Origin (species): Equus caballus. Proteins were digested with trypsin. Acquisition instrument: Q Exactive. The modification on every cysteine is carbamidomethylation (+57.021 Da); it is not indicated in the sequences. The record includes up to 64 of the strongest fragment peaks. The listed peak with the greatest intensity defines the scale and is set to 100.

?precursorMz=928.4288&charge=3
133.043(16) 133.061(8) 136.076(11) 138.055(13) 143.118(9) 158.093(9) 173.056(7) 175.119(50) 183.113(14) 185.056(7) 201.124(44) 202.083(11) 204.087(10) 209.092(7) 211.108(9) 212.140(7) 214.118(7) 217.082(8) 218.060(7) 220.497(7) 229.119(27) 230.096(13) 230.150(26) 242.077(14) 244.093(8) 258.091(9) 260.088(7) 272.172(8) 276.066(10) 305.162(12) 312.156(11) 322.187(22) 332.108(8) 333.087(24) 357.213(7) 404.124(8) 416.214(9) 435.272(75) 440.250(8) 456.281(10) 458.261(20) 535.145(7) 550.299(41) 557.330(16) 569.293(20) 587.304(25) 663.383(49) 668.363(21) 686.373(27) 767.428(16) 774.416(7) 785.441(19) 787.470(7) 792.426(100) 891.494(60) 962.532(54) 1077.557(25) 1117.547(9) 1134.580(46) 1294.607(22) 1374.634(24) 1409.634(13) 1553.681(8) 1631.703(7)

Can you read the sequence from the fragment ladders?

Since the precursor at m/z 928.4288 has charge 3+, its neutral mass is 2782.265 Da.

y series | from C-terminus | start H2O + H+ (19.018):
y1 175.119: +156.101 = R
y2 322.187: +147.068 = F
y3 435.272: +113.085 = L/I
y4 550.299: +115.027 = D
y5 663.383: +113.084 = L/I
y6 792.426: +129.043 = E
y7 891.494: +99.068 = V
y8 962.532: +71.038 = A
y9 1077.557: +115.025 = D
y10 1134.580: +57.023 = G
y11 1294.607: +160.027 = C(+57.02)
y12 1409.634: +115.027 = D
y14 1553.681: +144.047 = maybe G + S; order not shown
The gap from the last y ion to the whole peptide (MH+) is 1229.59, which corresponds to an open gap

Here is the b series, read from the N-terminus and starting from a proton (1.007):
b2 229.119: +228.112 = maybe D + L/I, or E + V, or M + P; order not shown
b4 458.261: +229.142 = maybe K + T; order not shown
b5 587.304: +129.043 = E
b6 686.373: +99.069 = V
b7 785.441: +99.068 = V
b? 1374.634: +589.193 = an open gap

Across the two ladders, b 785.441 to the complement of y 1553.681: 445.16 = an open gap

Partial sequence: [228.112 Da][229.142 Da]EVV[445.16 Da][144.047 Da]DCGDAVELDLFR. Read L as L or I.

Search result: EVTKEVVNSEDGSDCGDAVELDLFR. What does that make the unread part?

228.112: EV, 228.111 by calculation
229.142: TK, 229.143 by calculation
445.16: NSED, 445.144 by calculation
144.047: GS, 144.053 by calculation
Whole peptide: calculated 2782.260 Da, measured 2782.265.

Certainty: 0.99
Fragment ions:
ion	m/z
imm(C(cam))	133.043
y1-NH3	158.093
internal DG	173.056
y1	175.119
a2	201.124
internal NS	202.083
b2-H2O	211.108
internal TK-H2O	212.140
internal VN	214.118
internal SE	217.082
internal CG	218.060
b2	229.119
internal TK	230.150
internal DGS-H2O	242.077
internal GDA	244.093
internal DGS	260.088
internal DC	276.066
y2-NH3	305.162
b3-H2O	312.156
y2	322.187
internal SED	332.108
internal DCG	333.087
internal KEV	357.213
internal CGDA	404.124
y3	435.272
b4-H2O	440.250
internal KEVV	456.281
b4	458.261
y4	550.299
b5-H2O	569.293
b5	587.304
y5	663.383
b6-H2O	668.363
b6	686.373
b7-H2O	767.428
y6-H2O	774.416
b7	785.441
y6	792.426
y7	891.494
y8	962.532
y9	1077.557
y10-NH3	1117.547
y10	1134.580
y11	1294.607
b13	1374.634
y12	1409.634
y14	1553.681